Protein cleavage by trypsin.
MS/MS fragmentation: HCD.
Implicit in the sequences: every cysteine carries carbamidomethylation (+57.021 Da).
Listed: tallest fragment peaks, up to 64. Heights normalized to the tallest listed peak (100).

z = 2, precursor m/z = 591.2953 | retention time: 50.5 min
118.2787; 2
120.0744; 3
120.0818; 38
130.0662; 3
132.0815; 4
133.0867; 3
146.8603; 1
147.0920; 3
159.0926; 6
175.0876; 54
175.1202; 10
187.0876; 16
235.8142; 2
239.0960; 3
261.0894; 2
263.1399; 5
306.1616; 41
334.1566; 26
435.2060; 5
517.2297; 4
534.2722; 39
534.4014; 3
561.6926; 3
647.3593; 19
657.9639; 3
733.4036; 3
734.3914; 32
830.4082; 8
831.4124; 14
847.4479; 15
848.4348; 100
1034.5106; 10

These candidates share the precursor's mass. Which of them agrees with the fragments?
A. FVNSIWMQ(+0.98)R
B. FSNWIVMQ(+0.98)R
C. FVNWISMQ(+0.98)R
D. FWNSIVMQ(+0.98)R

(D)
b and y ions matched: 3 for A, 5 for B, 3 for C and 8 for D.

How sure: 99%
Peak annotations:
* 120.0818 = immonium F
* 159.0926 = immonium W
* 175.1202 = y1
* 306.1616 = a2
* 334.1566 = b2
* 435.2060 = y3
* 534.2722 = y4
* 647.3593 = y5
* 734.3914 = y6
* 831.4124 = y7-NH3
* 848.4348 = y7
* 1034.5106 = y8